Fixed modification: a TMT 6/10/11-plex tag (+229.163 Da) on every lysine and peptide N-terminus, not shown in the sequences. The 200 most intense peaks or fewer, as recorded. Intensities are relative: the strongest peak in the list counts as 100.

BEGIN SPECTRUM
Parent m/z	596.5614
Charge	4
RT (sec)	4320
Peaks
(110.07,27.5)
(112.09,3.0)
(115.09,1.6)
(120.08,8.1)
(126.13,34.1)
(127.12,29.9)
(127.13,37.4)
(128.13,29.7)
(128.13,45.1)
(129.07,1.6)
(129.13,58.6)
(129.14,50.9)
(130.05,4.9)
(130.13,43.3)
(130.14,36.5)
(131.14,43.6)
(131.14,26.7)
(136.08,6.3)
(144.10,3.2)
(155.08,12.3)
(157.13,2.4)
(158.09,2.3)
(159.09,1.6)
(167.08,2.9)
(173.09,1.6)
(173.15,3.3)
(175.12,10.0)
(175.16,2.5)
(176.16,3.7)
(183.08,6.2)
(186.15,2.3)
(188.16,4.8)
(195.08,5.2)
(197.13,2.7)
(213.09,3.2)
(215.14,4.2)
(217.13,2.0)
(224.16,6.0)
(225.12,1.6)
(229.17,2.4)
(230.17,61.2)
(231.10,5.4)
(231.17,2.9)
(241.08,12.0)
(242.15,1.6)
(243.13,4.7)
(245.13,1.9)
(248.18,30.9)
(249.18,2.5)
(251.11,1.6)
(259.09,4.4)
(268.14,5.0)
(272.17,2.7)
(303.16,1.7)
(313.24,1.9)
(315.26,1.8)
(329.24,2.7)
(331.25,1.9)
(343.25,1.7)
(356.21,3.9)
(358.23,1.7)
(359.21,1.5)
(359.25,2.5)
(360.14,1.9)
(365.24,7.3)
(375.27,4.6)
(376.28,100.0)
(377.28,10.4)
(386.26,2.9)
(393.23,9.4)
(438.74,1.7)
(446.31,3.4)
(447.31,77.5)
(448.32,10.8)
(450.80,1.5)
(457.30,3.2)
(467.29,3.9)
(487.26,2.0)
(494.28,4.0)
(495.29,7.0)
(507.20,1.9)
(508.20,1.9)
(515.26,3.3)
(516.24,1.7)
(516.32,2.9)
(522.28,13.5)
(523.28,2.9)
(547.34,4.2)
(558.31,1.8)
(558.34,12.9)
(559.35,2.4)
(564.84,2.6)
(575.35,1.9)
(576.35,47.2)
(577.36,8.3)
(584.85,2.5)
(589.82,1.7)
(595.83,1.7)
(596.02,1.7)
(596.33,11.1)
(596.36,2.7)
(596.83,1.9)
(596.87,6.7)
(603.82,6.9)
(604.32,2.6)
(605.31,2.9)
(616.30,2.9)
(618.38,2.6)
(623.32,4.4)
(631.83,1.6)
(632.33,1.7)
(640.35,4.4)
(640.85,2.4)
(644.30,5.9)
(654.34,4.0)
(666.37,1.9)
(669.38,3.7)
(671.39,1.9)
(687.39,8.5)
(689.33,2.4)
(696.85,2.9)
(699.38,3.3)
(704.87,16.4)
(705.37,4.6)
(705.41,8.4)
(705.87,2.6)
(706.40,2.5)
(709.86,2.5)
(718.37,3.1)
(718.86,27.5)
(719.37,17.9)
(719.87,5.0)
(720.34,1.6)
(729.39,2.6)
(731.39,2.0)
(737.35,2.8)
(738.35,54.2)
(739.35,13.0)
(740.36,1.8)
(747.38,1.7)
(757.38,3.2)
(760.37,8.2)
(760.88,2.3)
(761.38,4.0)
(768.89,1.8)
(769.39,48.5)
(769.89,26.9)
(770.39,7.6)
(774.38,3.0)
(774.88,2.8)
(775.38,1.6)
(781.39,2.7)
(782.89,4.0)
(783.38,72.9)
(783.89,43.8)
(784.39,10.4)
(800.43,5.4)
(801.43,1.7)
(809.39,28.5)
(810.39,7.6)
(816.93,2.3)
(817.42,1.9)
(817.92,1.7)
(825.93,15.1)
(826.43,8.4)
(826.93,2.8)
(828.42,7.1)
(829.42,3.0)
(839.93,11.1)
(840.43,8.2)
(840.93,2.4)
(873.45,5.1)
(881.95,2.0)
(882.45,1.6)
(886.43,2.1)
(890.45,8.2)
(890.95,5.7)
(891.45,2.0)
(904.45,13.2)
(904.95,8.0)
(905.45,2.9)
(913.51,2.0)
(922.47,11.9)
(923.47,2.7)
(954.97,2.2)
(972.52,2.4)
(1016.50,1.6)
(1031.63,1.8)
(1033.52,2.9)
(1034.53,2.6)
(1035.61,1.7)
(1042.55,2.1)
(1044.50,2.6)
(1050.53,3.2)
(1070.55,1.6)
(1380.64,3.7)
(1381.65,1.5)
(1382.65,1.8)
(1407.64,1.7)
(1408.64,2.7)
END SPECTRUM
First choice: YETDAIQRTEELEEAK
Match probability: 99%
Modified residues: only the fixed ones; Formula: C97[13C]8H169N23[15N]2O37; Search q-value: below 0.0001; Precursor neutral mass: 2382.216 Da; Residues whose order the peaks leave open: none
Assignments: imm(R-NH3) (112.09), tag reporter (126.13), tag reporter (127.12), tag reporter (127.13), tag reporter (128.13), tag reporter (128.13), tag reporter (129.13), tag reporter (129.14), tag reporter (130.13), tag reporter (130.14), tag reporter (131.14), tag reporter (131.14), imm(Y) (136.08), int. ET-H2O (213.09), int. EL-CO (215.14), y2++ (224.16), int. EL-H2O (225.12), cleaved tag (230.17), int. ET (231.10), cleaved tag iso1 (231.17), int. EE-H2O (241.08), int. IQ (242.15), int. EL (243.13), int. EE (259.09), y1-NH3 (359.25), int. TEE (360.14), a1 (365.24), y1 (376.28), y1 iso1 (377.28), b1 (393.23), y2 (447.31), y2 iso1 (448.32), a2 (494.28), int. QRTE (515.26), int. RTEE (516.24), b2 (522.28), b2 iso1 (523.28), y3-H2O (558.34), y3-H2O iso1 (559.35), y3 (576.35), y3 iso1 (577.36), b8++ (603.82), b8++ iso1 (604.32), b3-H2O (605.31), b3 (623.32), b9++ (654.34), y4-H2O (687.39), b10-H2O++ (709.86), b10++ (718.86), b10++ iso1 (719.37), b10++ iso2 (719.87), b4-H2O (720.34), y10++ (731.39), b4 (738.35), b4 iso1 (739.35), b4 iso2 (740.36), b11-H2O++ (774.38), b11-H2O++ iso1 (774.88), b11-H2O++ iso2 (775.38), a5 (781.39), b11++ (783.38), b11++ iso1 (783.89), b11++ iso2 (784.39), b5 (809.39), b5 iso1 (810.39), b12++ (839.93), b12++ iso1 (840.43), b12++ iso2 (840.93), b13++ (904.45), b13++ iso1 (904.95), b13++ iso2 (905.45), b6 (922.47), b6 iso1 (923.47), b7 (1050.53)

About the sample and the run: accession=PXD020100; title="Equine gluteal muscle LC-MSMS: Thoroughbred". Origin (species): Equus caballus. Proteolysis: trypsin. These spectra were measured on Q Exactive HF.